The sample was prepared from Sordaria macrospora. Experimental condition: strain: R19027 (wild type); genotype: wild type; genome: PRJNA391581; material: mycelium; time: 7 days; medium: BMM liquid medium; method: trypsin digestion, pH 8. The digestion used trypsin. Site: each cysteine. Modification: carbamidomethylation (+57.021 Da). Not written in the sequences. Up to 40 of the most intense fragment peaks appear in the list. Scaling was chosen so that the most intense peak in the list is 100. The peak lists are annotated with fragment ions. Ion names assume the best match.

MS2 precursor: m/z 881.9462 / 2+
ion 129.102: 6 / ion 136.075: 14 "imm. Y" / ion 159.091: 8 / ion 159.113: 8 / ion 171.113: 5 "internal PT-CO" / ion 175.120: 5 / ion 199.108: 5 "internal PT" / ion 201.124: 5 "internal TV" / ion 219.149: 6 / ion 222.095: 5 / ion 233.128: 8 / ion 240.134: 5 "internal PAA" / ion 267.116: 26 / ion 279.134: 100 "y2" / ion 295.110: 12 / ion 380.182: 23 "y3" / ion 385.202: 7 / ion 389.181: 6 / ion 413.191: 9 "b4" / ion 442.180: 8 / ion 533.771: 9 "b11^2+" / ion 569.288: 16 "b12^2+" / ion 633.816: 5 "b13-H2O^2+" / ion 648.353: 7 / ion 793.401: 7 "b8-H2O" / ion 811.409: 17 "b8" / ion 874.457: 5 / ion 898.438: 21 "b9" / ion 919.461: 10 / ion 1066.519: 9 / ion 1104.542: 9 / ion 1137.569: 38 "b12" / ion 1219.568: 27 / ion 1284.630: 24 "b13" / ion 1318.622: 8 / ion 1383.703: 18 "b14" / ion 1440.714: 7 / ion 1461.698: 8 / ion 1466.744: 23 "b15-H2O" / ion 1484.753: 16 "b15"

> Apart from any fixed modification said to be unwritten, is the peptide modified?
No.

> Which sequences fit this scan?
GFAHPTTVSPAAFVTPY
Estimated confidence: 99%

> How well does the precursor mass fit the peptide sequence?
m/z (calc) = 881.9436; error = +3.0 ppm.

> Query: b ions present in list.
b4, b8, b9, b11, b12, b13, b14 and b15.

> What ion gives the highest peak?
m/z 279.134 is labelled y2, which refers to the last 2 residues (PY), charge 1+.

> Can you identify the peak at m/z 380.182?
Peak m/z 380.182 -> y3: the last 3 residues (TPY), charge 1+.